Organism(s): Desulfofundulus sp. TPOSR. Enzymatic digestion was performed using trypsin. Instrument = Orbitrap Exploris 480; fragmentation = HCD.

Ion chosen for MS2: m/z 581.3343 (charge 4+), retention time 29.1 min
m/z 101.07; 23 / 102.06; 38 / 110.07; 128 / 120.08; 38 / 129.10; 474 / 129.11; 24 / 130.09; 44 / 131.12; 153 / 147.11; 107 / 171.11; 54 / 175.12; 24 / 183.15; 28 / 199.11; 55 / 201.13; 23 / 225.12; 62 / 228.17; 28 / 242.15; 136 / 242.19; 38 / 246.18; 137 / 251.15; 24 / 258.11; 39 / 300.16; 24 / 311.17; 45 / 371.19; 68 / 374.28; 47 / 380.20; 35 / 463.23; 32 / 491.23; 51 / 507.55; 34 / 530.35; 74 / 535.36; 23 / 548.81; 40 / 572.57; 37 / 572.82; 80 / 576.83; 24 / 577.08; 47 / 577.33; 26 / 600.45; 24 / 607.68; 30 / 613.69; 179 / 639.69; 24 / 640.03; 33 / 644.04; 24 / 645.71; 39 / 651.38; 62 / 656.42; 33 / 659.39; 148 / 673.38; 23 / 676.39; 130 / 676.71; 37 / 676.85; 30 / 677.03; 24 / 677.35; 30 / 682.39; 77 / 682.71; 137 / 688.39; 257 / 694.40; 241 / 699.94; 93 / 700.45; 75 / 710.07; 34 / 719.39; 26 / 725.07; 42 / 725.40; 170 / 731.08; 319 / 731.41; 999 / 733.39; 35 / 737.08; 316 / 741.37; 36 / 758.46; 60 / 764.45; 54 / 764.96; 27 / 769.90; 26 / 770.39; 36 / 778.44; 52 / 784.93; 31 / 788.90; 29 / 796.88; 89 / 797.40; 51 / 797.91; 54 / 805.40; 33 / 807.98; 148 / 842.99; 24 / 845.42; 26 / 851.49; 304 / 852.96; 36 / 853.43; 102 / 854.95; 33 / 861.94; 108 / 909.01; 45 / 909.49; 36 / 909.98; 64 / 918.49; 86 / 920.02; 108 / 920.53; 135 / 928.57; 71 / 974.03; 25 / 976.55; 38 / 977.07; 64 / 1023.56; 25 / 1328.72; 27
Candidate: unknown
Observed mass: 2321.308 Da